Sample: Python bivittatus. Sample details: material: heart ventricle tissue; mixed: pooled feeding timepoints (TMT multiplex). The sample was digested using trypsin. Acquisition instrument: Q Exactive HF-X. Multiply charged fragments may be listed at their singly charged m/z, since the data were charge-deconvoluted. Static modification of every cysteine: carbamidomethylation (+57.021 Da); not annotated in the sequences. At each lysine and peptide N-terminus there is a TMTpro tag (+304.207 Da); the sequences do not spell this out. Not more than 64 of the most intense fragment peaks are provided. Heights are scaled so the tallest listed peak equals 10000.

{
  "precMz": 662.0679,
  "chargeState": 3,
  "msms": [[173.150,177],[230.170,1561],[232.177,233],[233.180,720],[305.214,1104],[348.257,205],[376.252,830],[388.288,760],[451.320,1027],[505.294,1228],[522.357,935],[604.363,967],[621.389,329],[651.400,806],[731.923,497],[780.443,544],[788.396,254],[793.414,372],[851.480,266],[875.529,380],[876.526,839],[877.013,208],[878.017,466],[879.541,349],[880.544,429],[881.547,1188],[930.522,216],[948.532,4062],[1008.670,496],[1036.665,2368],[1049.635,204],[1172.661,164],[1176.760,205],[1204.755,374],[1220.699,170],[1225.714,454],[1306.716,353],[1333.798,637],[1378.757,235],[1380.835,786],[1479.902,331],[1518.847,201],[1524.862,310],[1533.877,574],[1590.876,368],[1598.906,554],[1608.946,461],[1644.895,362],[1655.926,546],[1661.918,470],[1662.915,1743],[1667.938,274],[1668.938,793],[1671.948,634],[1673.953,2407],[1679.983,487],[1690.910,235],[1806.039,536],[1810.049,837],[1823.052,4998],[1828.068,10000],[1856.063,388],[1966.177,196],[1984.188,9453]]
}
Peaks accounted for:
451.320 y1
522.357 y2
651.400 y3
780.443 y4
851.480 y5
948.532 y6
1380.835 y7
1479.902 y8
1608.946 y9
376.252 b1
505.294 b2
604.363 b3
1036.665 b4
1204.755 b6
1333.798 b7
731.923 b8²⁺
1533.877 b9
930.522 y6-H2O
348.257 a1
1008.670 a4
1176.760 a6
1984.188 p
305.214 intact tag
Proposed peptide: AEVKPAEEAK (prob. 99%)
Chemical formula: C70[13C]21H153N15[15N]6O26
Theoretical neutral mass: 1983.1822 Da
Explained intensity: 44%
Bond coverage: 9 of 9
Precursor neutral mass: 1983.182 Da